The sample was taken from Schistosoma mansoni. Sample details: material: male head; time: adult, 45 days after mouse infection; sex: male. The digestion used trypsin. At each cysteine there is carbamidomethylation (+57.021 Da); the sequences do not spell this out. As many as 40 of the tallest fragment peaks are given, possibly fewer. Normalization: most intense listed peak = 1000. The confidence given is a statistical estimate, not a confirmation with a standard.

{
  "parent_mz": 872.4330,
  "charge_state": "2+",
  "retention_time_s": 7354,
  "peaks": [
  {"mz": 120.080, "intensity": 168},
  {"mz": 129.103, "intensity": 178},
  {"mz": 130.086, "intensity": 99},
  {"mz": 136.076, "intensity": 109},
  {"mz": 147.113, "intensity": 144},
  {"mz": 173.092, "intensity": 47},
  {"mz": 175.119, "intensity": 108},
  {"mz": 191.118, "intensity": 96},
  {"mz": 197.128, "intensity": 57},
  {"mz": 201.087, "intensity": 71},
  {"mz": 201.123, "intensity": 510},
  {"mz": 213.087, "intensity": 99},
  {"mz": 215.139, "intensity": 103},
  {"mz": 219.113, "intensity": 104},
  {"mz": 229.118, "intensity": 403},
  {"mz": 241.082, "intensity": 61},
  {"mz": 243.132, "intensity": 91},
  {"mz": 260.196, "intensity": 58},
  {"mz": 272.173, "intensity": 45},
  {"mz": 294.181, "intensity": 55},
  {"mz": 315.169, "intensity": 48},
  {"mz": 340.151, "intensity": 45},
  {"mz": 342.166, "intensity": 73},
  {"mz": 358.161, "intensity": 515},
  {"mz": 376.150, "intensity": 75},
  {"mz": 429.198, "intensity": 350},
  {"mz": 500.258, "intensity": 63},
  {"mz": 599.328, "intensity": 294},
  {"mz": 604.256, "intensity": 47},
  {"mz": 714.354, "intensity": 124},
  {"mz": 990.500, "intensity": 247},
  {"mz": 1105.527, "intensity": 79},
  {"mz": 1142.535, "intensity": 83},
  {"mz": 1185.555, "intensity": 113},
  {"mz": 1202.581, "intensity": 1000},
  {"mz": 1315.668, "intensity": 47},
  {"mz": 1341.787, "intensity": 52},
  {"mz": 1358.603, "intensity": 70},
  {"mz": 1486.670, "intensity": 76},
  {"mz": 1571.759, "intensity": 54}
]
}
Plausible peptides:
- DIEAIPDYIDVTHSR (prob. 99%)
Elemental formula: C76H118N20O27 | Share of listed intensity explained: 74% | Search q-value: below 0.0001 | Order not shown by the fragments: D1-I2, Y8-I9, T12-S14
Fragment ions: 1202.581 (y_10), 358.161 (b_3), 201.123 (a_2), 229.118 (b_2), 429.198 (b_4), 599.328 (y_5), 990.500 (y_8), 714.354 (y_6), 1185.555 (y_10-NH3), 136.076 (Imm-Y), 175.119 (y_1), 215.139 (IE-CO internal), 213.087 (PD internal), 243.132 (IE internal), 1105.527 (y_9), 376.150 (PDY internal), 201.087 (EA internal), 500.258 (y_4), 1315.668 (y_11), 173.092 (EA-CO internal), 340.151 (b_3-H2O)